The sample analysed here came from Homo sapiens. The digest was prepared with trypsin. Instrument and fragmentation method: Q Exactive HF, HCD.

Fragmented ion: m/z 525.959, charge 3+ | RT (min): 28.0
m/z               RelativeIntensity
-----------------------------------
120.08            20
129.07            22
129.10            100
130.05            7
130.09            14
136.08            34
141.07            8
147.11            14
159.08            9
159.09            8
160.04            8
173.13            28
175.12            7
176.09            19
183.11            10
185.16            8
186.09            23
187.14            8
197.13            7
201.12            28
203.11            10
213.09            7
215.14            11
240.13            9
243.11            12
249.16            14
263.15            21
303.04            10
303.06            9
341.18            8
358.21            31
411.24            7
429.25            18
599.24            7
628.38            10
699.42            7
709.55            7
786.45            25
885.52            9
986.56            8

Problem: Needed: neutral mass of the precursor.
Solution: M = (m/z − 1.00728) × 3 = 1574.855 Da.

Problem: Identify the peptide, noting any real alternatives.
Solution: AGGQYLTVSAAKAPGGK
Reliability: almost certain

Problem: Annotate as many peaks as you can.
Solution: 129.07: b2, 129.10: y1-H2O, 130.09: y1-NH3, 136.08: imm(Y), 147.11: y1, 186.09: b3, 243.11: int. GGQ, 341.18: y4-NH3, 358.21: y4, 429.25: y5, 628.38: y7, 699.42: y8, 786.45: y9, 885.52: y10, 986.56: y11

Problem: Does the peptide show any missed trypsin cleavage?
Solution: n = 1; after K12.